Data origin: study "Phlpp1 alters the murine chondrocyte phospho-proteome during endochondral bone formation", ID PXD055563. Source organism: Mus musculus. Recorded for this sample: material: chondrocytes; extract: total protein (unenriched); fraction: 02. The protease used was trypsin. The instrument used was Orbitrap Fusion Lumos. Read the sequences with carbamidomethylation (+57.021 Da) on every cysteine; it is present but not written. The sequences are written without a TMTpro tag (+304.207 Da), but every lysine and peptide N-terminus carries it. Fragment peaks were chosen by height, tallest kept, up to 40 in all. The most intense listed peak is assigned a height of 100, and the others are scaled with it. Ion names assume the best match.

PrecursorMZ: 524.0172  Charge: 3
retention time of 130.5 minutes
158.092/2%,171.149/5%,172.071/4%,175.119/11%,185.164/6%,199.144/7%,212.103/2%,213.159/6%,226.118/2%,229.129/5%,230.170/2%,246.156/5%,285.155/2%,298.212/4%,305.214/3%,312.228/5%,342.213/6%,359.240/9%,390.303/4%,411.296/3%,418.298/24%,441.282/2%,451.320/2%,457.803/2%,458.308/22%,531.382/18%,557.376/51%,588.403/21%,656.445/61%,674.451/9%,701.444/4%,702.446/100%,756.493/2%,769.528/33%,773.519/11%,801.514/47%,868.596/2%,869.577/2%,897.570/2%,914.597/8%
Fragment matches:
  175.12 y(1) +R
  246.16 y(2) +A
  359.24 y(3) +L
  458.31 y(4) +V
  557.38 y(5) +V
  656.45 y(6) +V
  769.53 y(7) +L
  868.60 y(8) +V
  418.30 b(1) +L
  531.38 b(2) +L
  588.40 b(3) +G
  702.45 b(4) +N
  801.51 b(5) +V
  914.60 b(6) +L
  158.09 y(1)-NH3
  229.13 y(2)-NH3
  342.21 y(3)-NH3
  441.28 y(4)-NH3
  897.57 b(6)-NH3
  390.30 a(1)
  674.45 a(4)
  773.52 a(5)
  171.15 internal VV-CO
  172.07 internal GN
  185.16 internal VL-CO
  199.14 internal VV
  213.16 internal VL
  285.16 internal LGN
  298.21 internal VVV
  312.23 internal VLV
  411.30 internal VLVV
  305.21 tag ion
Candidate sequences: {"LLGNVLVVVLAR": "99%"}
Formula: C67[13C]7H133N17[15N]2O17 | Calculated mass: 1569.0302 Da | Mass error: -0.3 ppm | Matched intensity: 97% | Bonds covered: 11 of 11 | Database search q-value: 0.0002 | Precursor neutral mass: 1569.030 Da | Order not shown by the fragments: none